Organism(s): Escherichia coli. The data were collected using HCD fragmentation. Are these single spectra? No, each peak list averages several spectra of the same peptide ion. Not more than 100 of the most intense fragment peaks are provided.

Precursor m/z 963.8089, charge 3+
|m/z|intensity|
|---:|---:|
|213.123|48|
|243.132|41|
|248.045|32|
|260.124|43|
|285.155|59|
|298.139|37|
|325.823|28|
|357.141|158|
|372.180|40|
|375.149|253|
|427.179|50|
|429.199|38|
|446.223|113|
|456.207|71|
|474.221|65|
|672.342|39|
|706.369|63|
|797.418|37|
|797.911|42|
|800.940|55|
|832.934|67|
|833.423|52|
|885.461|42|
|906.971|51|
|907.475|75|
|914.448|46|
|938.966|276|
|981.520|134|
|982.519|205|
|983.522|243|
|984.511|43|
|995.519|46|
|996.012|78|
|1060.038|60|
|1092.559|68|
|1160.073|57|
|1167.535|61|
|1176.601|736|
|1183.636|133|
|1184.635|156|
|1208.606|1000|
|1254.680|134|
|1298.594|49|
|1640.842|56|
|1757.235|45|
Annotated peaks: y14++ 832.934; y16++ 938.966; y17++ 995.519; y18++ 1060.038; y20++ 1160.073; y21++ 1208.606; b3+ 260.124; b4+ 375.149; b5+ 474.221; y14-CH4SO++ 800.940; y16-CH4SO++ 906.971; y21-CH4SO++ 1176.601; b4-H2O+ 357.141; b5-H2O+ 456.207; a5+ 446.223; int EL 243.132; int PAE 298.139; int EEL 372.180; int PAEE 427.179; y14++ M+1 833.423; y16-CH4SO++ M+1 907.475; y17++ M+1 996.012
Candidates, best first:
- SATDVPAEELPDSEM[Oxidation]FLLGRPMLQAR (confidence 45%)
- SATDVPAEELPDSEMFLLGRPM[Oxidation]LQAR (confidence 40%)